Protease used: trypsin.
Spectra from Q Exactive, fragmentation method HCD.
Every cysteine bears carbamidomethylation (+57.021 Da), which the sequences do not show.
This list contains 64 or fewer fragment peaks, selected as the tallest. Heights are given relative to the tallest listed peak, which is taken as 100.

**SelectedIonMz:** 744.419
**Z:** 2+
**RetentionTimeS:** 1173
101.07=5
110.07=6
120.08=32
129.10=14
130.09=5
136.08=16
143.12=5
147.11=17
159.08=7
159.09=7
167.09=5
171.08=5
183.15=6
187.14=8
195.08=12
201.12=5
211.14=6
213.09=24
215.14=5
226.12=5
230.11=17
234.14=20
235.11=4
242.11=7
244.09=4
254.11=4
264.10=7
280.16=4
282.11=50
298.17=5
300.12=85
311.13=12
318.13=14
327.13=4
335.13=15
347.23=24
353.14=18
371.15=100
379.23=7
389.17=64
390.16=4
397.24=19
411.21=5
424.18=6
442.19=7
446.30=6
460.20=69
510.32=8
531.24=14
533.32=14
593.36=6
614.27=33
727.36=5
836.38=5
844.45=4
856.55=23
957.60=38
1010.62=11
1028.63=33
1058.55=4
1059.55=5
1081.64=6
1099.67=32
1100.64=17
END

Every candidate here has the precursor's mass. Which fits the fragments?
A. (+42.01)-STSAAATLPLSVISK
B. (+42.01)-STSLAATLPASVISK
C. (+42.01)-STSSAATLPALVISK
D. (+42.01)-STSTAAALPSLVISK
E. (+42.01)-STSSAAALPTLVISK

(+42.01)-STSAAATLPLSVISK, candidate A.

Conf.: 0.99
Peaks accounted for: 129.10 (y1-18), 130.09 (y1-17), 147.11 (y1), 159.08 (internal-SA), 183.15 (internal-LP-28), 187.14 (internal-TL-28), 201.12 (internal-LS), 211.14 (internal-LP), 213.09 (b2-18), 215.14 (internal-TL), 230.11 (internal-SAA), 234.14 (y2), 280.16 (internal-PLS-18), 298.17 (internal-PLS), 300.12 (b3-18), 318.13 (b3), 347.23 (y3), 371.15 (b4-18), 389.17 (b4), 397.24 (internal-PLSV), 442.19 (b5-18), 446.30 (y4), 460.20 (b5), 510.32 (internal-PLSVI), 531.24 (b6), 533.32 (y5), 614.27 (b7-18), 727.36 (b8-18), 856.55 (y8), 957.60 (y9), 1010.62 (y10-18), 1028.63 (y10), 1099.67 (y11)